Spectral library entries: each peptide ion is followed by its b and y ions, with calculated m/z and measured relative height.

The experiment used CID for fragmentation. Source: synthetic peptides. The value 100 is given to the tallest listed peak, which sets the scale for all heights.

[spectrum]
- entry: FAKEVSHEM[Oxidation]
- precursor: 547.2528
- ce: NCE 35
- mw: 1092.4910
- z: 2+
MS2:
166.053 36% [y(1)]
219.113 5% [b(2)]
260.097 4% [y(4)++]
288.163 1% [b(5)++]
295.096 9% [y(2)]
347.208 9% [b(3)]
374.153 1% [y(6)++]
400.208 15% [b(7)++]
432.155 18% [y(3)]
438.200 100% [y(7)++]
464.730 58% [b(8)++]
473.719 32% [y(8)++]
476.250 26% [b(4)]
519.187 65% [y(4)]
575.319 21% [b(5)]
618.255 34% [y(5)]
662.351 6% [b(6)]
747.298 51% [y(6)]
799.410 21% [b(7)]
875.393 21% [y(7)]
928.452 71% [b(8)]
946.430 3% [y(8)]

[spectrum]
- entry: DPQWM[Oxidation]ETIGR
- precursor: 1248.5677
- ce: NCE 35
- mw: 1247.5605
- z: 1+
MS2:
446.272 1% [y(4)]
527.225 1% [b(4)]
575.315 1% [y(5)]
674.260 1% [b(5)]
722.350 1% [y(6)]
803.303 1% [b(6)]
904.351 1% [b(7)]
908.429 1% [y(7)]
1017.435 1% [b(8)]
1036.488 3% [y(8)]
1074.456 1% [b(9)]
1133.541 100% [y(9)]

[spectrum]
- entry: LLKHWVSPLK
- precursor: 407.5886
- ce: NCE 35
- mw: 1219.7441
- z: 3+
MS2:
147.113 14% [y(1)]
178.139 1% [b(3)++]
179.128 1% [y(3)++]
222.644 1% [y(4)++]
227.175 10% [b(2)]
246.668 3% [b(4)++]
260.197 9% [y(2)]
272.179 5% [y(5)++]
339.708 10% [b(5)++]
355.270 4% [b(3)]
357.250 24% [y(3)]
365.218 15% [y(6)++]
389.242 100% [b(6)++]
432.758 4% [b(7)++]
433.748 27% [y(7)++]
444.282 26% [y(4)]
481.285 11% [b(8)++]
492.329 6% [b(4)]
497.795 61% [y(8)++]
537.827 23% [b(9)++]
543.350 12% [y(5)]
554.337 48% [y(9)++]
678.409 1% [b(5)]
729.429 7% [y(6)]
777.477 1% [b(6)]
864.509 1% [b(7)]
866.488 6% [y(7)]
961.562 1% [b(8)]

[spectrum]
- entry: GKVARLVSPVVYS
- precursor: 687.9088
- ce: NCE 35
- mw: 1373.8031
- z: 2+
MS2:
269.113 4% [y(2)]
285.192 1% [b(3)]
313.211 1% [b(6)++]
356.229 1% [b(4)]
362.745 1% [b(7)++]
368.182 2% [y(3)]
406.261 1% [b(8)++]
454.787 1% [b(9)++]
467.250 1% [y(4)]
504.322 17% [b(10)++]
510.298 1% [y(9)++]
512.330 1% [b(5)]
553.856 75% [b(11)++]
564.303 13% [y(5)]
595.351 1% [y(11)++]
625.414 3% [b(6)]
635.388 100% [b(12)++]
651.335 14% [y(6)]
659.398 1% [y(12)++]
724.483 26% [b(7)]
750.403 1% [y(7)]
811.515 11% [b(8)]
863.487 1% [y(8)]
908.568 1% [b(9)]
1007.636 13% [b(10)]
1019.588 1% [y(9)]
1090.625 2% [y(10)]
1106.704 16% [b(11)]
1189.694 2% [y(11)]
1269.768 1% [b(12)]

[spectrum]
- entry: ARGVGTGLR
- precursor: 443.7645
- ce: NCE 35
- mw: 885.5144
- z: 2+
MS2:
175.119 41% [y(1)]
221.132 1% [b(5)++]
228.146 21% [b(2)]
252.150 4% [y(5)++]
285.167 6% [b(3)]
288.203 5% [y(2)]
300.167 3% [b(7)++]
330.195 6% [y(7)++]
345.224 7% [y(3)]
384.235 12% [b(4)]
408.246 21% [y(8)++]
446.272 2% [y(4)]
503.294 42% [y(5)]
542.305 12% [b(6)]
599.326 30% [b(7)]
602.362 14% [y(6)]
659.383 100% [y(7)]
712.410 66% [b(8)]

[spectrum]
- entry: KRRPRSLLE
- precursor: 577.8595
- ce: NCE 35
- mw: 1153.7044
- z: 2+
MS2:
261.145 20% [y(2)]
285.203 1% [b(2)]
309.184 1% [y(5)++]
374.229 7% [y(3)]
391.249 4% [b(6)++]
435.761 5% [y(7)++]
441.304 3% [b(3)]
447.791 23% [b(7)++]
461.261 6% [y(4)]
504.333 100% [b(8)++]
513.812 31% [y(8)++]
538.357 17% [b(4)]
617.362 6% [y(5)]
694.458 5% [b(5)]
714.414 8% [y(6)]
781.490 10% [b(6)]
870.516 3% [y(7)]
894.574 32% [b(7)]
1007.659 31% [b(8)]
1026.617 14% [y(8)]

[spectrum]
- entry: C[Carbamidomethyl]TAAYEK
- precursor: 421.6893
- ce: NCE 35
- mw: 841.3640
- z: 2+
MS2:
147.113 8% [y(1)]
255.632 1% [y(4)++]
262.086 9% [b(2)]
276.155 5% [y(2)]
291.150 3% [y(5)++]
333.123 8% [b(3)]
404.160 100% [b(4)]
439.219 16% [y(3)]
510.256 16% [y(4)]
567.223 12% [b(5)]
581.293 44% [y(5)]
682.341 4% [y(6)]
696.266 12% [b(6)]

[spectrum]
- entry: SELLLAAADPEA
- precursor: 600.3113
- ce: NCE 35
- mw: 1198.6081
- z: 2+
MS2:
217.082 1% [b(2)]
219.098 3% [y(2)]
316.150 9% [y(3)]
330.166 3% [b(3)]
431.177 24% [y(4)]
443.250 4% [b(4)]
502.214 15% [y(5)]
556.334 67% [b(5)]
573.251 100% [y(6)]
627.371 60% [b(6)]
644.289 29% [y(7)]
698.408 20% [b(7)]
757.373 6% [y(8)]
769.445 35% [b(8)]
870.457 2% [y(9)]
884.472 3% [b(9)]
981.525 5% [b(10)]
983.541 2% [y(10)]
1112.583 2% [y(11)]

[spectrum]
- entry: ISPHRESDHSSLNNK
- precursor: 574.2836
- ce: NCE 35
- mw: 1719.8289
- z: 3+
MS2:
188.103 1% [y(3)++]
201.123 4% [b(2)]
261.156 1% [y(2)]
288.161 1% [y(5)++]
331.677 3% [y(6)++]
360.693 2% [b(6)++]
375.199 2% [y(3)]
400.206 12% [y(7)++]
404.209 1% [b(7)++]
457.720 1% [y(8)++]
461.723 13% [b(8)++]
488.283 6% [y(4)]
530.252 18% [b(9)++]
565.757 34% [y(10)++]
643.808 1% [y(11)++]
662.347 13% [y(6)]
673.826 6% [b(12)++]
712.337 6% [y(12)++]
720.379 3% [b(6)]
730.847 3% [b(13)++]
760.864 100% [y(13)++]
787.869 7% [b(14)++]
799.406 11% [y(7)]
804.380 11% [y(14)++]
807.411 1% [b(7)]
914.433 1% [y(8)]
922.438 9% [b(8)]
1130.507 1% [y(10)]
1146.529 1% [b(10)]

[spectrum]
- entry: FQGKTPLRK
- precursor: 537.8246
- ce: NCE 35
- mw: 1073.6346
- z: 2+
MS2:
231.129 3% [b(4)++]
257.179 6% [y(4)++]
276.134 50% [b(2)]
303.214 4% [y(2)]
330.179 1% [b(6)++]
333.156 14% [b(3)]
400.261 28% [y(7)++]
416.298 14% [y(3)]
461.251 19% [b(4)]
464.290 23% [y(8)++]
464.772 50% [b(8)++]
513.351 90% [y(4)]
562.298 25% [b(5)]
614.398 68% [y(5)]
659.351 8% [b(6)]
742.493 13% [y(6)]
772.435 7% [b(7)]
799.515 100% [y(7)]
927.573 13% [y(8)]
928.536 24% [b(8)]

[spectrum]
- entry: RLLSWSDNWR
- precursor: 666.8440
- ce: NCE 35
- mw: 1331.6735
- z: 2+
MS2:
270.192 1% [b(2)]
339.154 1% [y(5)++]
361.198 4% [y(2)]
372.214 1% [b(6)++]
383.277 4% [b(3)]
432.193 1% [y(6)++]
470.309 4% [b(4)]
475.241 87% [y(3)]
532.251 1% [y(8)++]
579.788 2% [b(9)++]
588.793 1% [y(9)++]
590.268 2% [y(4)]
656.388 5% [b(5)]
677.300 3% [y(5)]
743.420 4% [b(6)]
858.447 100% [b(7)]
863.379 4% [y(6)]
950.411 7% [y(7)]
972.490 14% [b(8)]
1063.496 9% [y(8)]
1158.569 8% [b(9)]
1176.580 13% [y(9)]

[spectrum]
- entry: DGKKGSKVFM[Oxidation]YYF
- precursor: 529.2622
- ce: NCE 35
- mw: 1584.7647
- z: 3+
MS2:
166.086 11% [y(1)]
173.056 1% [b(2)]
215.126 1% [b(4)++]
287.153 1% [b(6)++]
301.151 1% [b(3)]
329.150 5% [y(2)]
351.201 1% [b(7)++]
400.735 1% [b(8)++]
429.246 1% [b(4)]
486.267 1% [b(5)]
507.244 1% [y(7)++]
547.787 6% [b(10)++]
573.299 1% [b(6)]
579.270 1% [y(9)++]
629.318 21% [b(11)++]
639.248 1% [y(4)]
643.318 1% [y(10)++]
707.365 1% [y(11)++]
710.850 100% [b(12)++]
786.317 1% [y(5)]
800.462 1% [b(8)]
885.385 1% [y(6)]
947.531 1% [b(9)]
1013.480 1% [y(7)]
1094.566 1% [b(10)]
1100.512 1% [y(8)]
1257.630 1% [b(11)]

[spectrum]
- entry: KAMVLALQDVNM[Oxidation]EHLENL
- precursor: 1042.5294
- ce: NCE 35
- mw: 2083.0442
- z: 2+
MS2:
331.180 1% [b(3)]
375.187 1% [y(3)]
430.248 10% [b(4)]
485.773 1% [b(9)++]
488.271 2% [y(4)]
535.307 1% [b(10)++]
543.332 18% [b(5)]
592.329 1% [b(11)++]
614.369 23% [b(6)]
615.277 7% [y(10)++]
625.330 11% [y(5)]
679.306 1% [y(11)++]
727.453 37% [b(7)]
730.368 1% [b(13)++]
754.373 7% [y(6)]
771.367 3% [y(13)++]
798.897 16% [b(14)++]
855.439 71% [b(15)++]
855.512 71% [b(8)]
877.443 6% [y(15)++]
901.408 14% [y(7)]
919.961 100% [b(16)++]
970.539 38% [b(9)]
976.982 96% [b(17)++]
978.482 18% [y(17)++]
1015.451 37% [y(8)]
1069.607 26% [b(10)]
1114.520 28% [y(9)]
1183.650 12% [b(11)]
1229.547 36% [y(10)]
1330.686 8% [b(12)]
1357.605 17% [y(11)]
1459.728 13% [b(13)]
1470.689 27% [y(12)]
1541.726 23% [y(13)]
1596.787 7% [b(14)]
1654.811 13% [y(14)]
1709.871 2% [b(15)]
1753.879 4% [y(15)]
1838.914 1% [b(16)]
1884.919 1% [y(16)]
1955.957 1% [y(17)]